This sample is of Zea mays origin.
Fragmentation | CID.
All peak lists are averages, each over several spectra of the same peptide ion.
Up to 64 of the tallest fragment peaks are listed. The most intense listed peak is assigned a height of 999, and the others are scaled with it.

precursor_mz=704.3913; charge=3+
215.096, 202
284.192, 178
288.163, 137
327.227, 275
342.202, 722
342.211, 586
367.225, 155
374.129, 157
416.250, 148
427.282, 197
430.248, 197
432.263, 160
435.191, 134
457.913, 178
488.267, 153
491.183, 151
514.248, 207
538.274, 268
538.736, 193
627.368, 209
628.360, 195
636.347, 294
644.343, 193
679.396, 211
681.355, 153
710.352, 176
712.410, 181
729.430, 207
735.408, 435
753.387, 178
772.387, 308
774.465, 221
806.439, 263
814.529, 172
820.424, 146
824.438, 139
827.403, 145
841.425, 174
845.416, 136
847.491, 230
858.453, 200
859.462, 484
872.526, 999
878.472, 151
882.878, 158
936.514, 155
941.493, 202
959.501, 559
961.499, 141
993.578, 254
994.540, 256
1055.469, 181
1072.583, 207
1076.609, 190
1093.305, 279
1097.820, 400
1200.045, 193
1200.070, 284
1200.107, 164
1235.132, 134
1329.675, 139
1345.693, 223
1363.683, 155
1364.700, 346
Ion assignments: {"y(3)": 416.250, "y(6)": 729.430, "y(7)": 858.453, "y(8)": 959.501, "y(9)": 1072.583, "b(3)": 342.202, "y(6)-NH3": 712.410, "y(7)-NH3": 841.425, "y(8)-H2O": 941.493, "y(15)-NH3++": 820.424, "b(13)-H2O": 1364.700}
Ranked matches:
#1 IDIIAEDLGVITEDVVQLR - probable
Molecular formula: C93H159N23O32
Monoisotopic mass: 2110.1522 Da
Backbone bonds with an ion: 6 of 18